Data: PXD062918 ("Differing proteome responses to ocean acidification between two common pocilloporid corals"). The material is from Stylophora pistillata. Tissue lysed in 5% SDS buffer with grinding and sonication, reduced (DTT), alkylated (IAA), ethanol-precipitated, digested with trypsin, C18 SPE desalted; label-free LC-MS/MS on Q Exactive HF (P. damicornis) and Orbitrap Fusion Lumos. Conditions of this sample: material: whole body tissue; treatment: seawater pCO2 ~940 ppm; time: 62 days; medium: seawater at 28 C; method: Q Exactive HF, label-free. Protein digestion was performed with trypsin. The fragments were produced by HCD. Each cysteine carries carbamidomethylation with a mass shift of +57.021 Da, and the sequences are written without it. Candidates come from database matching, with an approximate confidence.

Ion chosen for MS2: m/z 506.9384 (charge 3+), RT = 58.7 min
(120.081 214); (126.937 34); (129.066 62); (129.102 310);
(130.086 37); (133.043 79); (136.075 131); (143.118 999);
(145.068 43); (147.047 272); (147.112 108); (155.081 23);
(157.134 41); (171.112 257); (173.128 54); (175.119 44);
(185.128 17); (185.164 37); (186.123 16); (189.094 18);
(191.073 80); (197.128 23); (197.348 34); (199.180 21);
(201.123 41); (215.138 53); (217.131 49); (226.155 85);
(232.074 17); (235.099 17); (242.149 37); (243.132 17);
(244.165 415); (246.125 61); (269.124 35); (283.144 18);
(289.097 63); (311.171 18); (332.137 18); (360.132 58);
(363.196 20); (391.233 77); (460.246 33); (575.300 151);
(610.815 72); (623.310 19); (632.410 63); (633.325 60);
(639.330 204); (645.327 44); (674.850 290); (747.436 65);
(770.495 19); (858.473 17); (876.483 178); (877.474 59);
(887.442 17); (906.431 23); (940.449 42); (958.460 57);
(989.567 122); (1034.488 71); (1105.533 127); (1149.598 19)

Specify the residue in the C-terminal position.
K = lysine.

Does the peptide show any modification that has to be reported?
No.

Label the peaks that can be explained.
120.081 → imm(F)
129.066 → int. AG
129.102 → y1-H2O
130.086 → y1-NH3
133.043 → imm(C(cam))
143.118 → a2
147.112 → y1
157.134 → int. IA-CO
171.112 → b2
185.128 → int. IA
215.138 → int. IE-CO
226.155 → y2-H2O
232.074 → int. AC
242.149 → b3
243.132 → int. IE
244.165 → y2
289.097 → int. GAC
360.132 → int. AGAC
391.233 → y3
575.300 → y9 2+
610.815 → y10 2+
632.410 → y5
639.330 → y11 2+
674.850 → y12 2+
747.436 → y6
858.473 → y7-H2O
876.483 → y7
989.567 → y8
1149.598 → y9

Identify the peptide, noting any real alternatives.
GIAGACIEDKLFPK (confidence 99%)

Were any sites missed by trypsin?
The number of missed sites is 1: after K10.

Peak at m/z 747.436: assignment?
mz=747.436; ion=y6; description=the last 6 residues (DKLFPK), charge 1+